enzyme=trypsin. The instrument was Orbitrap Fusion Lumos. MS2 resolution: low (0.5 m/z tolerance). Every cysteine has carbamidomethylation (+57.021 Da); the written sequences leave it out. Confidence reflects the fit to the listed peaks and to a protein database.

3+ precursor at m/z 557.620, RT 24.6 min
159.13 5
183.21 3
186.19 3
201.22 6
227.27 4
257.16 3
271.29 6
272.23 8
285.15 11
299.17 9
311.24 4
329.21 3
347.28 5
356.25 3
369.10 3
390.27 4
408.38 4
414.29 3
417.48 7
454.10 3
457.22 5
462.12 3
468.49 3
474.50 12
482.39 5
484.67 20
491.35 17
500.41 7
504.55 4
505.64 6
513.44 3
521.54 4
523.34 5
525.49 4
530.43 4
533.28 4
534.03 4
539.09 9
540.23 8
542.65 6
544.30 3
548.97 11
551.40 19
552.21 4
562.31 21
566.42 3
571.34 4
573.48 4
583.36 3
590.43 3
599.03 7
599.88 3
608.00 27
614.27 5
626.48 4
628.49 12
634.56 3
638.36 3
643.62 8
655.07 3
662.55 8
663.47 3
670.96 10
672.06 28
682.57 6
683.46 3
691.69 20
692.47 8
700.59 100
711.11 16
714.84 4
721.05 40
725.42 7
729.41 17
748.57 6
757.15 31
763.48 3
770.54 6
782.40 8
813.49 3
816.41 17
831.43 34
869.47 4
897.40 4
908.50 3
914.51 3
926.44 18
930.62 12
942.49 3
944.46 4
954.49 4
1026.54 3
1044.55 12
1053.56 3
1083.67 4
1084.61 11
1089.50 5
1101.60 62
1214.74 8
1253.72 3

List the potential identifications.
#1 SAIGGAIGNNSTGSHSLK (good, 95%)

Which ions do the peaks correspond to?
347.28 = y3+; 571.34 = y5+; 628.49 = y6+; 729.41 = y7+; 816.41 = y8+; 930.62 = y9+; 1044.55 = y10+; 1101.60 = y11+; 1214.74 = y12+; 608.00 = y12++; 643.62 = y13++; 672.06 = y14++; 700.59 = y15++; 757.15 = y16++; 159.13 = b2+; 272.23 = b3+; 942.49 = b11+; 1084.61 = y11-NH3+; 691.69 = y15-H2O++